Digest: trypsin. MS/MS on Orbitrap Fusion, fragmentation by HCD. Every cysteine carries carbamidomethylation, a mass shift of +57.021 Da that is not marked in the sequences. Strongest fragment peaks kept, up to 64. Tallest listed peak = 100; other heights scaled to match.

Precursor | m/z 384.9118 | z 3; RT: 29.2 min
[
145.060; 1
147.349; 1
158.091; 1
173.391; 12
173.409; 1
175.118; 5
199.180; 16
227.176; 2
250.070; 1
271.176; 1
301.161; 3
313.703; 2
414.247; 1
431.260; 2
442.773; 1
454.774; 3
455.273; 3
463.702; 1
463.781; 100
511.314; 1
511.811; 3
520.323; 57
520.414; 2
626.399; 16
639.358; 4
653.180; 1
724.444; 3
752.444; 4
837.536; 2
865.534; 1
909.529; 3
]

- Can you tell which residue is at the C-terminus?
  Arginine, R.

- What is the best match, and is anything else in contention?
  IIGSRPIQLR
P(correct): 99%

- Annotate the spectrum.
  GS internal: 145.060
y1-NH3: 158.091
y1: 175.118
a2: 199.180
b2: 227.176
y2-NH3: 271.176
GSR internal: 301.161
y5^2+: 313.703
IGSR internal: 414.247
y8-H2O^2+: 454.774
y8-H2O^2+ 13C: 455.273
y8^2+: 463.781
y9-H2O^2+: 511.314
y9-NH3^2+: 511.811
y9^2+: 520.323
y5: 626.399
a8: 837.536
b8: 865.534
y8-NH3: 909.529

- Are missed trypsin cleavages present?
  No missed cleavages.

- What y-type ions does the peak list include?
  y1, y5, y8 and y9.